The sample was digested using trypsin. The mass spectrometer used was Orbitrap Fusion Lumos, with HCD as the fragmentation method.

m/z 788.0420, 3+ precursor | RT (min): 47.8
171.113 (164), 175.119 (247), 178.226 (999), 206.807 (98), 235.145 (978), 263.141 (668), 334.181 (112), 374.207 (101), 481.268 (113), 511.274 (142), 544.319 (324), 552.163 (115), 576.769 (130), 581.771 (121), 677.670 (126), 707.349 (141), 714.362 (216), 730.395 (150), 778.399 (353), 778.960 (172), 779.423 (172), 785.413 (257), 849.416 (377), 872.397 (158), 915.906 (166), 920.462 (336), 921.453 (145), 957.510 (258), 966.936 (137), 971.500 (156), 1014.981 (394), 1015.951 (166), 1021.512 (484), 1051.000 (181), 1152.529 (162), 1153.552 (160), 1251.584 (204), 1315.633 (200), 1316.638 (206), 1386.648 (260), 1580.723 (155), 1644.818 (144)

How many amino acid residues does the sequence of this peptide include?
22 residues long.

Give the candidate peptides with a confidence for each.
{"YVAPTSVEEAYMTAAADAAM(ox)KR": 0.99}

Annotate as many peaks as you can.
171.11 → internal VA
175.12 → y_1
235.15 → a_2
263.14 → b_2
334.18 → b_3
576.77 → y_11^2
707.35 → y_6
778.40 → y_7
849.42 → y_8
872.40 → y_16^2
915.91 → y_17^2
920.46 → y_9
957.51 → y_10-64
1014.98 → y_19^2
1021.51 → y_10
1152.53 → y_11
1315.63 → y_12
1316.64 → y_12 13C
1386.65 → y_13

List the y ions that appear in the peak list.
y1, y6, y7, y8, y9, y10, y11, y12, y13, y16, y17 and y19.

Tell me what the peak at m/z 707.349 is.
m/z 707.349 = y_6; the last 6 residues (DAAMKR), charge 1+.

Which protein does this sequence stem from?
Uncharacterized protein (I4F81_004135, A0ACC3BV56, Pyropia yezoensis), residues 216 to 237.

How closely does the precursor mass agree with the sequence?
The calculated m/z is 788.0400, so the error is +2.6 ppm.